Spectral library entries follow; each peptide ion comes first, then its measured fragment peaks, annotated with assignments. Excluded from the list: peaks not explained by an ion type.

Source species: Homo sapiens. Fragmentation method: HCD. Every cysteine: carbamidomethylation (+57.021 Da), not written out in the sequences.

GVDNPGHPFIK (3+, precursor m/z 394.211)
    129.103, 999 a2
    398.232, 430 y7²⁺
    504.322, 358 y4
    795.458, 299 y7
    157.099, 163 b2
    110.072, 146 Imm-H
    230.079, 126 internal DN
    698.405, 112 y6
    292.143, 110 internal PGH
    649.352, 110 internal PGHPFI
    147.114, 109 y1
    245.131, 99 internal PF
    536.265, 79 internal PGHPF
    260.199, 78 y2
    130.087, 74 y1-NH3
    321.194, 67 y5²⁺
    202.084, 62 internal DN-CO
    641.383, 61 y5
    358.216, 49 internal PFI
    407.267, 36 y3
    217.135, 36 internal PF-CO
    504.257, 34 y9-NH3²⁺
    513.272, 26 y9²⁺ M+1
    512.770, 23 y9²⁺
    155.083, 23 internal PG
    235.121, 23 internal HP
    455.255, 21 y8²⁺
    446.741, 21 y8-NH3²⁺
Estimated confidence: almost certain, 99%

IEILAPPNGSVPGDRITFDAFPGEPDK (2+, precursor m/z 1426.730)
    1157.063, 999 y22²⁺
    642.310, 691 y6
    359.193, 588 y3
    243.134, 449 b2
    356.218, 392 b3
    427.256, 378 internal EILA
    2313.141, 293 y22
    860.412, 267 y8
    1192.581, 195 y23²⁺
    2211.169, 183 b21
    1761.846, 182 y16
    540.342, 162 b5
    469.304, 136 b4
    1418.218, 129 precursor-NH3²⁺
    1993.048, 123 b19
    1148.550, 120 y22-NH3²⁺
    1492.728, 103 y13
    789.385, 99 y7
    215.139, 96 a2
    1249.106, 93 y24²⁺
    129.102, 83 y1-H2O
    512.342, 75 a5
    298.213, 75 internal ILA
    552.278, 74 internal PPNGSV
    147.113, 69 y1
    309.155, 69 internal PPN
    227.176, 65 internal IL
    262.140, 63 y2
    284.125, 59 internal PGE
    1743.850, 59 y16-H2O
    441.306, 53 a4
    1305.654, 53 y25²⁺
    2216.104, 36 y21
    120.081, 34 Imm-F
Estimated confidence: almost certain, 99%

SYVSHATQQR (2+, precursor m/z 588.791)
    223.108, 999 a2
    827.411, 796 y7
    603.321, 690 y5
    251.102, 578 b2
    740.379, 380 y6
    926.480, 343 y8
    370.693, 337 y6²⁺
    532.284, 301 y4
    414.209, 271 y7²⁺
    225.098, 167 internal SH
    175.119, 131 y1
    463.744, 129 y8²⁺
    809.401, 79 y7-H2O
    350.171, 79 b3
    136.076, 75 Imm-Y
    546.267, 68 a5
    296.135, 65 internal SHA
    197.103, 54 internal SH-CO
    431.236, 53 y3
    810.385, 51 y7-NH3
    209.103, 49 internal HA
    187.108, 46 internal VS
    286.150, 44 y2-NH3
    303.177, 41 y2
    454.738, 40 y8-H2O²⁺
    579.785, 38 precursor-H2O²⁺
    405.204, 37 y7-H2O²⁺
    306.156, 35 internal VSH-H2O
    723.353, 33 y6-NH3
    645.299, 32 b6
    324.167, 31 internal VSH
    235.144, 31 internal YV-CO
    361.687, 30 y6-H2O²⁺
    908.468, 30 y8-H2O
    397.183, 29 internal SHAT
    207.088, 28 internal SH-H2O
    515.256, 27 y4-NH3
    556.250, 24 b5-H2O
    263.138, 24 internal YV
    545.274, 24 y9²⁺
    438.208, 23 internal HATQ
    437.201, 23 b4
    585.308, 22 y5-H2O
    617.305, 20 a6
    574.261, 20 b5
    158.093, 19 y1-NH3
    419.195, 18 b4-H2O
    395.202, 17 internal VSHA
Estimated confidence: almost certain, 99%